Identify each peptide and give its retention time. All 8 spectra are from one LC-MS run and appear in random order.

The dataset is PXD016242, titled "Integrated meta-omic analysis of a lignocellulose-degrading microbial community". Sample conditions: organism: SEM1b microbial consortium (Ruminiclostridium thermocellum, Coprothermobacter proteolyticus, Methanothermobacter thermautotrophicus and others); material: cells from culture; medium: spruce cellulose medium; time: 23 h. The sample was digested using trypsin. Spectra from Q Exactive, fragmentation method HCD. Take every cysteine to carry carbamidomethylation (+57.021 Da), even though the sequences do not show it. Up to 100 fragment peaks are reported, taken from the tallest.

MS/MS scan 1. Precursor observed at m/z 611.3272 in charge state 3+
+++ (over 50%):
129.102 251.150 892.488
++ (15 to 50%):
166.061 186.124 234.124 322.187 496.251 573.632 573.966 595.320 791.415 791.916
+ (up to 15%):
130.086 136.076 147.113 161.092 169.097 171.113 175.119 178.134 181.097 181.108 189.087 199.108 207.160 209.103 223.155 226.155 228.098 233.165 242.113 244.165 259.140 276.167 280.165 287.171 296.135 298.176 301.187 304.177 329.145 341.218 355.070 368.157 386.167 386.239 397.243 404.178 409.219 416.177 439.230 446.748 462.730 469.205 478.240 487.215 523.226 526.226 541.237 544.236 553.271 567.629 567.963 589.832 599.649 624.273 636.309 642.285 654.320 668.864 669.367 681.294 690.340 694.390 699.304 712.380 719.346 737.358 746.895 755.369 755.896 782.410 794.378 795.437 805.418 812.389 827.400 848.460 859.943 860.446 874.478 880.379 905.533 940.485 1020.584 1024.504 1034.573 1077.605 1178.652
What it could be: {"IHASSGTTGKPTVVGYTR": "99%"}
Ion assignments:
mz,ion
892.488,y8+
251.150,b2+
791.916,y16++ isotope
791.415,y16++
186.124,internal-GK
573.966,y17+++ isotope
595.320,y5+
322.187,b3+
496.251,b5+
573.632,y17+++
446.748,y8++
795.437,y7+
223.155,a2+
694.390,y6+
755.896,y15++
209.103,internal-HA
1077.605,y10+
287.171,internal-TGK
199.108,internal-PT
175.119,y1+
794.378,b9-H2O+
654.320,b7+
280.165,internal-PTV-H2O
782.410,y16-H2O++
1178.652,y11+
171.113,internal-PT-CO
812.389,b9+
181.097,internal-PT-H2O
712.380,y14++
298.176,internal-PTV
874.478,y8-H2O+
409.219,b4+
940.485,b10+
636.309,b7-H2O+
181.108,internal-HA-CO
755.369,b8+
860.446,y17++ isotope
1020.584,y9+
737.358,b8-H2O+
259.140,y2-NH3+
669.367,b14++ isotope
668.864,b14++
439.230,y3+
296.135,internal-HAS
304.177,b3-H2O+
746.895,y15-H2O++
226.155,internal-KP
478.240,b5-H2O+
589.832,y11++
136.076,imm. Y
553.271,b6+
859.943,y17++
276.167,y2+
397.243,internal-PTVV
Retention time: 15.3 min

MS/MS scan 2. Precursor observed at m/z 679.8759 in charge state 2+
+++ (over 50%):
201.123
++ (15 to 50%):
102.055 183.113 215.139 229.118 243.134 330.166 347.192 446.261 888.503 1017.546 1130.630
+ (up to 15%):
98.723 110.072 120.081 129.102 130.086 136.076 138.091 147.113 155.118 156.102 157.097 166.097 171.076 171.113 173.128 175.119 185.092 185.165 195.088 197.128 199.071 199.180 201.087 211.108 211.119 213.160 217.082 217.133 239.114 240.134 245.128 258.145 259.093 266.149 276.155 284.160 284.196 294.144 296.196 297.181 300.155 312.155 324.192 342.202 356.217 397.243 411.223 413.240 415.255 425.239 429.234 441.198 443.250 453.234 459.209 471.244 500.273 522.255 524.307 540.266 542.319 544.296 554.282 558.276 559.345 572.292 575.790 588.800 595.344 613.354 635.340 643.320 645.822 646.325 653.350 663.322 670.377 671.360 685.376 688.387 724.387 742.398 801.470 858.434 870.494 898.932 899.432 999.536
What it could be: {"EVLESLEIVAEK": "99%"}
Ion assignments:
mz,ion
201.123,a2+
229.118,b2+
888.503,y8+
243.134,internal-LE
347.192,y3+
1017.546,y9+
446.261,y4+
1130.630,y10+
215.139,internal-LE-CO
330.166,y3-NH3+
102.055,a1+
688.387,y6+
211.108,b2-H2O+
324.192,b3-H2O+
147.113,y1+
559.345,y5+
129.102,y1-H2O+
801.470,y7+
342.202,b3+
443.250,a4+
276.155,y2+
999.536,y9-H2O+
258.145,y2-H2O+
459.209,internal-ESLE
185.165,internal-VL-CO
130.086,y1-NH3+
213.160,internal-VL
542.319,y5-NH3+
671.360,b6+
356.217,internal-LEI
453.234,b4-H2O+
413.240,internal-EIVA
199.071,internal-ES-H2O
201.087,internal-AE
217.082,internal-ES
540.266,b5-H2O+
653.350,b6-H2O+
171.113,internal-VA
300.155,internal-VAE
558.276,b5+
471.244,b4+
670.377,y6-H2O+
429.234,y4-NH3+
870.494,y8-H2O+
500.273,y9-H2O++
284.196,internal-IVA
Retention time: 43.3 min

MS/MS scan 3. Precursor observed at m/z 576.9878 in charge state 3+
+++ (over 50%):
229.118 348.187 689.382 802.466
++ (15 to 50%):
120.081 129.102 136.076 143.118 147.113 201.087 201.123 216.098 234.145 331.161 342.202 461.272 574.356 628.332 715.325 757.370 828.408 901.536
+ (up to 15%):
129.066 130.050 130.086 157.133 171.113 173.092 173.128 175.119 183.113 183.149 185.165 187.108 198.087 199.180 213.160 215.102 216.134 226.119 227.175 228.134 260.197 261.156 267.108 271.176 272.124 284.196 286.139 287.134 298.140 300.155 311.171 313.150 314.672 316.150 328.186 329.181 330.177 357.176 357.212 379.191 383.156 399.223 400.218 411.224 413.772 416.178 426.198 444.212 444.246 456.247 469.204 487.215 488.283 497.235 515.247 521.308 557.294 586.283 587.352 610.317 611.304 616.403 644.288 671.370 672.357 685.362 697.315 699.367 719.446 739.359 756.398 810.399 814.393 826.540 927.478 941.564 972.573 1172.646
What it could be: {"IDLSQAEAVIDLINSK": "99%"}
Ion assignments:
mz,ion
689.382,y6+
802.466,y7+
348.187,y3+
229.118,b2+
201.123,a2+
574.356,y5+
461.272,y4+
342.202,b3+
234.145,y2+
331.161,y3-NH3+
828.408,b8+
628.332,b6+
129.102,y1-H2O+
201.087,internal-AE
901.536,y8+
216.098,internal-SQ
143.118,internal-AV-CO
757.370,b7+
147.113,y1+
199.180,internal-LI-CO
185.165,internal-VI-CO
972.573,y9+
557.294,b5+
171.113,internal-AV
272.124,internal-AEA
228.134,internal-IN
328.186,internal-VID
227.175,internal-LI
399.223,internal-AVID
685.362,y13-H2O++
287.134,internal-SQA
810.399,b8-H2O+
213.160,internal-VI
400.218,internal-LSQA
300.155,internal-EAV
927.478,b9+
444.212,internal-DLSQ
130.086,y1-NH3+
330.177,y3-H2O+
671.370,y6-H2O+
329.181,internal-LSQ
444.246,y4-NH3+
216.134,y2-H2O+
672.357,y6-NH3+
456.247,internal-DLIN
610.317,b6-H2O+
311.171,internal-LSQ-H2O
411.224,b4-H2O+
416.178,internal-SQAE
739.359,b7-H2O+
173.092,internal-AE-CO
611.304,b6-NH3+
298.140,internal-DLS-H2O
284.196,internal-AVI
1172.646,y11+
198.087,internal-SQ-H2O
316.150,internal-DLS
Retention time: 66.0 min

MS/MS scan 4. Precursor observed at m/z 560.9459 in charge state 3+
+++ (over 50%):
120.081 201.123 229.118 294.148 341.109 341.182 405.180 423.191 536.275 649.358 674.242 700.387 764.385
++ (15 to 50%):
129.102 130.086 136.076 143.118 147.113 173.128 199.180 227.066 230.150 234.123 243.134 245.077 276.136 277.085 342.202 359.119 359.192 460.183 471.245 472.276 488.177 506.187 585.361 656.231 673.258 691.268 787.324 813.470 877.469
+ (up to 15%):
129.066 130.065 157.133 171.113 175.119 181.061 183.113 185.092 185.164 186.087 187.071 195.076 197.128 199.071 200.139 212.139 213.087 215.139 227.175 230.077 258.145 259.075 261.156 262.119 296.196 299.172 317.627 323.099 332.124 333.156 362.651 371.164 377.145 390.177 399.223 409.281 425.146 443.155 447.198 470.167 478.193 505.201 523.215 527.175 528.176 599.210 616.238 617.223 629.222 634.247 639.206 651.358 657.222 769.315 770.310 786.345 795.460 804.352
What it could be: {"EDNFQGIIDLIEM[Oxidation]K": "99%"}
Ion assignments:
mz,ion
294.148,y2+
764.385,y6+
700.387,y6-CH4SO+
120.081,imm. F
405.180,y3-H2O+
536.275,y4+
229.118,internal-ID
201.123,internal-ID-CO
423.191,y3+
674.242,b6-NH3+
341.109,b3-H2O+
649.358,y5+
877.469,y7+
673.258,b6-H2O+
488.177,b4-H2O+
230.150,y2-CH4SO+
813.470,y7-CH4SO+
129.102,y1-H2O+
691.268,b6+
472.276,y4-CH4SO+
585.361,y5-CH4SO+
143.118,internal-GI-CO
359.192,y3-CH4SO+
342.202,internal-IID
199.180,internal-II-CO
147.113,y1+
359.119,b3+
787.324,b7-NH3+
227.066,b2-H2O+
276.136,y2-H2O+
277.085,internal-EM[Oxidation]
130.086,y1-NH3+
506.187,b4+
471.245,internal-DLIE
243.134,internal-IE
234.123,internal-NF-CO
245.077,b2+
171.113,internal-GI
230.077,internal-DN
186.087,internal-QG
227.175,internal-II
262.119,internal-NF
616.238,b5-H2O+
390.177,internal-NFQ
478.193,a4+
259.075,internal-EM[Oxidation]-H2O
215.139,internal-IE-CO
299.172,internal-QGI
634.247,b5+
505.201,internal-DNFQ
377.145,internal-DNF
617.223,b5-NH3+
804.352,b7+
333.156,internal-FQG
399.223,internal-GIID
447.198,internal-NFQG
786.345,b7-H2O+
Retention time: 64.0 min

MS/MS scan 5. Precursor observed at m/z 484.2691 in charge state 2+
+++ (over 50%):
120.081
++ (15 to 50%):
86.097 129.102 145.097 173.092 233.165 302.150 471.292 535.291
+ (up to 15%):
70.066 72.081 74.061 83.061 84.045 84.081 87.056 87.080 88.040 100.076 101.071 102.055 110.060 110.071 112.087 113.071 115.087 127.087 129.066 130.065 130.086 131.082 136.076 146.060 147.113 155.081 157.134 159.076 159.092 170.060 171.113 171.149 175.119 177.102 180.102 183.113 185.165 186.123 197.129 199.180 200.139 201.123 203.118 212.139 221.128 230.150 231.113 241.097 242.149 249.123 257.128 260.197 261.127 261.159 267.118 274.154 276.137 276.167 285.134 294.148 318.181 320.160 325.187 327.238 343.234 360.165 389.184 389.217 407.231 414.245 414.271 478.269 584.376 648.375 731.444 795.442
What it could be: {"ATFLGALM[Oxidation]K": "99%"}
Ion assignments:
mz,ion
120.081,imm. F
86.097,imm. L/I
535.291,y5+
145.097,a2+
302.150,b3-H2O+
233.165,internal-FL-CO
471.292,y5-CH4SO+
129.102,y1-H2O+
173.092,b2+
648.375,y6+
294.148,y2+
74.061,imm. T
584.376,y6-CH4SO+
84.081,imm. K-NH3
147.113,y1+
221.128,internal-TF-CO
242.149,internal-LGA
731.444,y7-CH4SO+
155.081,b2-H2O+
795.442,y7+
130.086,y1-NH3+
407.231,y3+
230.150,y2-CH4SO+
249.123,internal-TF
261.159,internal-FL
389.184,internal-GALM[Oxidation]
320.160,b3+
343.234,y3-CH4SO+
389.217,internal-FLGA
231.113,internal-TF-H2O
276.137,y2-H2O+
101.071,internal-GA-CO
414.271,y4-CH4SO+
478.269,y4+
318.181,internal-FLG
261.127,internal-LM[Oxidation]
129.066,internal-GA
171.113,internal-LG
Retention time: 32.7 min

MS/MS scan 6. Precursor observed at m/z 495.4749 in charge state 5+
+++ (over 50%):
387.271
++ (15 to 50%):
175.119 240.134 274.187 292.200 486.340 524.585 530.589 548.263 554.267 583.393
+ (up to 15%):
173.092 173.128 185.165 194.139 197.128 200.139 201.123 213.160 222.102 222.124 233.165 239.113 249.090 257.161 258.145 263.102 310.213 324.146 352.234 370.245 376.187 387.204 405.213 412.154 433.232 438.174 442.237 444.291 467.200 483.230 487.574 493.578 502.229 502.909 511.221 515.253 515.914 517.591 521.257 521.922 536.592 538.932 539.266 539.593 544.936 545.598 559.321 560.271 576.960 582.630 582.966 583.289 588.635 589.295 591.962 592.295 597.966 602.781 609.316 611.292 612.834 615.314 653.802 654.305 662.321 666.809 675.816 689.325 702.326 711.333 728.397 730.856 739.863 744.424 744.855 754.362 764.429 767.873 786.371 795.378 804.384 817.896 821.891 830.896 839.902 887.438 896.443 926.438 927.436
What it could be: {"EKFDILHANDWHTALVPVLVR": "99%"}
Ion assignments:
mz,ion
387.271,y3+
583.393,y5+
486.340,y4+
175.119,y1+
292.200,y5++
274.187,y2+
240.134,b2-H2O+
560.271,b14+++
536.592,b13+++
592.295,b10++
185.165,internal-LV-CO
597.966,b15+++
583.289,b10-H2O++
257.161,y2-NH3+
197.128,internal-VP
213.160,internal-LV
830.896,b14-H2O++
370.245,y3-NH3+
896.443,b15++
839.902,b14++
433.232,b7-H2O++
324.146,internal-WH
615.314,b5-H2O+
502.909,b12+++
502.229,b4-H2O+
744.855,b12-H2O++
795.378,b13-H2O++
728.397,b6-H2O+
376.187,internal-FDI
442.237,b7++
387.204,b3-H2O+
438.174,internal-HAND
405.213,b3+
310.213,internal-LVP
887.438,b15-H2O++
173.092,internal-TA
804.384,b13++
194.139,y3++
258.145,b2+
239.113,internal-HT
263.102,internal-FD
Retention time: 49.1 min

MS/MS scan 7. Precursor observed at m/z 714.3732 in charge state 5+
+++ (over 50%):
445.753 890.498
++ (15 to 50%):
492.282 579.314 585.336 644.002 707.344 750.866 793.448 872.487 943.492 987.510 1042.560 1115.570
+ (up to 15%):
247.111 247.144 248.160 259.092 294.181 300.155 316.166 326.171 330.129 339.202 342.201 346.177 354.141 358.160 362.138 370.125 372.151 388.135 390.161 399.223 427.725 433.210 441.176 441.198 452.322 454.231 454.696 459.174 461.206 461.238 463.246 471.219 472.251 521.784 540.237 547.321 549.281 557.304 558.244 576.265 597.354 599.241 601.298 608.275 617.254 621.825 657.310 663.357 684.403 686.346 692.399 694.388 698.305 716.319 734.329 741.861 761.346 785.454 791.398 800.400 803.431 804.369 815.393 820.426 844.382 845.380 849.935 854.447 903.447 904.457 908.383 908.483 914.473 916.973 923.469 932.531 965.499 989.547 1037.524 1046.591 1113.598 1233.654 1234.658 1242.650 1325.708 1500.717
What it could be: {"KPLLGDM[Oxidation]TAVAEEEVVFVSASSGSTGVPTLSPFTK": "99%"}
Ion assignments:
mz,ion
890.498,y8+
445.753,y8++
492.282,y4+
750.866,b14++
793.448,y7+
872.487,y8-H2O+
579.314,y5+
1042.560,b10+
943.492,b9+
692.399,y6+
259.092,internal-EE
741.861,b14-H2O++
800.400,b15++
686.346,b13++
247.144,internal-VF
1113.598,b11+
1046.591,y10+
248.160,y2+
621.825,b12++
1234.658,y12+
300.155,internal-VAE
452.322,b4+
427.725,b8-H2O++
459.174,internal-AEEE
914.473,b17-H2O++
330.129,internal-AEE
557.304,b11++
521.784,b10++
388.135,internal-EEE
463.246,b9-H2O++
399.223,internal-LLGD
472.251,b9++
358.160,internal-EEV
849.935,b16++
433.210,internal-SPFT
791.398,b15-H2O++
1500.717,b14+
370.125,internal-EEE-H2O
854.447,b8-H2O+
1242.650,b12+
346.177,internal-PFT
923.469,b17++
Retention time: 58.1 min

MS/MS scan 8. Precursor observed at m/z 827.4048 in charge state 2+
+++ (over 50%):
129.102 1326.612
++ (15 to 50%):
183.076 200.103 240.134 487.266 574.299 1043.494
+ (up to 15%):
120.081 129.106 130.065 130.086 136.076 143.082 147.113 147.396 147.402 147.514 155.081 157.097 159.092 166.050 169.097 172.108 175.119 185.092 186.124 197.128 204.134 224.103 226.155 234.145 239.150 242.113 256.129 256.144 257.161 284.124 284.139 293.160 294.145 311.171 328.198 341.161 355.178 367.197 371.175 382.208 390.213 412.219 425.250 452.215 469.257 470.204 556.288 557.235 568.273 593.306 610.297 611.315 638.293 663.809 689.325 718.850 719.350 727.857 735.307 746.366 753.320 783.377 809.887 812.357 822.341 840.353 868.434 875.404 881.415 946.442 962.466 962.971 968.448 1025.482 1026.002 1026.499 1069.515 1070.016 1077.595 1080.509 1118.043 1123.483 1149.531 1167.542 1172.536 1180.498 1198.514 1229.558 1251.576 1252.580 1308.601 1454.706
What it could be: {"AQKPGEPAWDSPWGK": "99%"}
Ion assignments:
mz,ion
129.102,y1-H2O+
1326.612,y12+
200.103,b2+
1043.494,y9+
574.299,y5+
183.076,b2-NH3+
487.266,y4+
727.857,y13++
204.134,y2+
284.124,internal-PGE
689.325,y6+
412.219,internal-KPGE
875.404,y7+
1229.558,y11+
470.204,internal-PAWD
611.315,b6+
1308.601,y12-H2O+
147.113,y1+
390.213,y3+
159.092,imm. W
284.139,internal-PW
1454.706,y13+
155.081,internal-PG
328.198,b3+
663.809,y12++
311.171,b3-NH3+
1080.509,b10+
185.092,internal-SP
130.086,y1-NH3+
557.235,internal-PAWDS
172.108,a2+
256.144,internal-PW-CO
257.161,internal-QK
186.124,y2-H2O+
556.288,y5-H2O+
1025.482,y9-H2O+
638.293,internal-PGEPAW
425.250,b4+
355.178,internal-PAW
452.215,internal-PGEPA
226.155,internal-KP
1172.536,y10+
719.350,y13-NH3++
1167.542,b11+
718.850,y13-H2O++
946.442,y8+
157.097,internal-SP-CO
469.257,y4-H2O+
169.097,internal-PA
593.306,b6-H2O+
341.161,internal-PWG
783.377,y14-NH3++
1149.531,b11-H2O+
Retention time: 27.3 min